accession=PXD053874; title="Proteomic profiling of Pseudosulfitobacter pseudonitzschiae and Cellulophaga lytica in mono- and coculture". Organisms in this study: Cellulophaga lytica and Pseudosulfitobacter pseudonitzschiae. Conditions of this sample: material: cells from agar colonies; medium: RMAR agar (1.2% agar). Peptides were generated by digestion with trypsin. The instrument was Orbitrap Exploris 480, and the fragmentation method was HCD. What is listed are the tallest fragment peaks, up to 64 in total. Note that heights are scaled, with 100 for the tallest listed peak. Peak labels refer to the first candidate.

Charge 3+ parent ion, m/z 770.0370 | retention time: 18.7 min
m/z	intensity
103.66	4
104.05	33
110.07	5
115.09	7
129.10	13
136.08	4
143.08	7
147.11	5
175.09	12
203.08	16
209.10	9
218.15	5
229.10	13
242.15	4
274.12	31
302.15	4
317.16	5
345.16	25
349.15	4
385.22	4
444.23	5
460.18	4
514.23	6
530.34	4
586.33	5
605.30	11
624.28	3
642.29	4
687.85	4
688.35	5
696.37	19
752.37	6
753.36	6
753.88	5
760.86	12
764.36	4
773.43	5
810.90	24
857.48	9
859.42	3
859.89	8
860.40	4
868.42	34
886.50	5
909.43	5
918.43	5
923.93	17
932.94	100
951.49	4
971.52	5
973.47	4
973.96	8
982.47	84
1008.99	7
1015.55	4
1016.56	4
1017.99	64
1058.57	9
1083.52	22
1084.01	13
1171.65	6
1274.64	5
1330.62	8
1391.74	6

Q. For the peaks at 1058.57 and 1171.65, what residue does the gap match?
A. That is a gap of 113.08, so it matches leucine or isoleucine (L/I) (residue mass 113.08).

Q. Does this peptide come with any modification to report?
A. Modifications to report: none.

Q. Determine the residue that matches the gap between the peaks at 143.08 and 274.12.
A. The gap is 131.04, which matches methionine (M), residue mass 131.04.

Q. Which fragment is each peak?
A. 147.11 y1+ +K | 218.15 y2+ +A | 857.48 y7+ | 971.52 y8+ +N | 1058.57 y9+ +S | 1171.65 y10+ +L | 586.33 y10++ | 1391.74 y12+ +GY | 696.37 y12++ | 753.88 y13++ +D | 810.90 y14++ +N | 868.42 y15++ +D | 932.94 y16++ +E | 982.47 y17++ +V | 1017.99 y18++ +A | 1083.52 y19++ +M | 143.08 b2+ +AA | 274.12 b3+ +M | 345.16 b4+ +A | 444.23 b5+ +V | 129.10 y1-H2O+ | 687.85 y12-NH3++ | 859.42 y15-H2O++ | 923.93 y16-H2O++ | 973.47 y17-H2O++ | 973.96 y17-NH3++ | 1008.99 y18-H2O++ | 115.09 a2+ | 317.16 a4+ | 764.36 parent-NH3+++ | 175.09 int. AM-CO | 203.08 int. AM | 302.15 int. MAV | 104.05 imm(M) | 136.08 imm(Y)

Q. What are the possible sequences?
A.
* AAMAVEDNDGYLSNPEREKAK [confident, 99%]